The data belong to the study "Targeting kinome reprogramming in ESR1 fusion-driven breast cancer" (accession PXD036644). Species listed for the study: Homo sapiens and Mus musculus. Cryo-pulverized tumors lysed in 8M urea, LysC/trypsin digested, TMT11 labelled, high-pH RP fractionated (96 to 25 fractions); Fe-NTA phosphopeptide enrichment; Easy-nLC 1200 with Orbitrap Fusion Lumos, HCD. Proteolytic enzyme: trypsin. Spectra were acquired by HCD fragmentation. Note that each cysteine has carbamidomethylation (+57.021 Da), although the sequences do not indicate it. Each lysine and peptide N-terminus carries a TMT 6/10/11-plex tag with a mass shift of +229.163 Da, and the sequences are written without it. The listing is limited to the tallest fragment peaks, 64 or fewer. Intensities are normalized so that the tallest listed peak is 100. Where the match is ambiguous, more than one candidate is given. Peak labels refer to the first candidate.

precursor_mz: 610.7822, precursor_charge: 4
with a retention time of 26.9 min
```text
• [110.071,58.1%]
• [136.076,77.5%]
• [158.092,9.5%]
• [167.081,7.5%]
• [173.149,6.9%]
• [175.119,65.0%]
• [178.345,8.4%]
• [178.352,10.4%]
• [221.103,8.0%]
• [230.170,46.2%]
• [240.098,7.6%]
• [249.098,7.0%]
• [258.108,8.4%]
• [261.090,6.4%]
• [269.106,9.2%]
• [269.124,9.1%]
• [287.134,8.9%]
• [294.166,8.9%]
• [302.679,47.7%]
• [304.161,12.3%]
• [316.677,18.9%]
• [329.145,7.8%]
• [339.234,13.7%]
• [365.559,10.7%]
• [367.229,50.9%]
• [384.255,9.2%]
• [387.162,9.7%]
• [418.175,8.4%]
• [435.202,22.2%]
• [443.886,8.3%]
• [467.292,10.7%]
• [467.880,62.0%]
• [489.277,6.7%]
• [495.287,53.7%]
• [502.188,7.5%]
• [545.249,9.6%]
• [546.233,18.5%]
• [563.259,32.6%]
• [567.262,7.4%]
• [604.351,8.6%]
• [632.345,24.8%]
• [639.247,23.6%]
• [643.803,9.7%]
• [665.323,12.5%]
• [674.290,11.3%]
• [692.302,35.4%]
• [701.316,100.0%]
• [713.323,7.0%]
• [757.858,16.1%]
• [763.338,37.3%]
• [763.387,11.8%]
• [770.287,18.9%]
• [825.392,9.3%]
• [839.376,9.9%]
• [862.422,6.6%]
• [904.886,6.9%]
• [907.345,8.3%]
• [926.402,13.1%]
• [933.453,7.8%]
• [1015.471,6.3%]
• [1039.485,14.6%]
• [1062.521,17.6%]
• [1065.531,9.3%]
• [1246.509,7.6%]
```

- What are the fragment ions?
  y1 = 175.119, y2 = 304.161, y3 = 435.202, y4 = 563.259, y5 = 692.302, y6 = 763.338, y7 = 926.402, y8 = 1039.485, y11^2 = 713.323, y14^2 = 904.886, b1 = 367.229, b2 = 495.287, b3 = 632.345, b3^2 = 316.677, b4 = 763.387, b6 = 1015.471, b8^2 = 643.803, b9^2 = 701.316, b9^3 = 467.880, b10^2 = 757.858, y1-NH3 = 158.092, y2-NH3 = 287.134, y3-NH3 = 418.175, y4-H2O = 545.249, y4-NH3 = 546.233, y5-H2O = 674.290, a1 = 339.234, a2 = 467.292, a3 = 604.351, EQ-H2O internal = 240.098, EQ internal = 258.108, ME internal = 261.090, HM internal = 269.106, AEQ internal = 329.145, DRD internal = 387.162, DRDD internal = 502.188, H immonium = 110.071, Y immonium = 136.076, whole tag = 230.170

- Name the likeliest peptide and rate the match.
  HQHMHDRDDLYAEQMER - 99%

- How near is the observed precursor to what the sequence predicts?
  Taking 610.7826 as the calculated m/z, the error equals -0.6 ppm.

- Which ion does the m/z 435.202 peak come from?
  That peak, m/z 435.202, is y3: the last 3 residues (MER), charge 1+.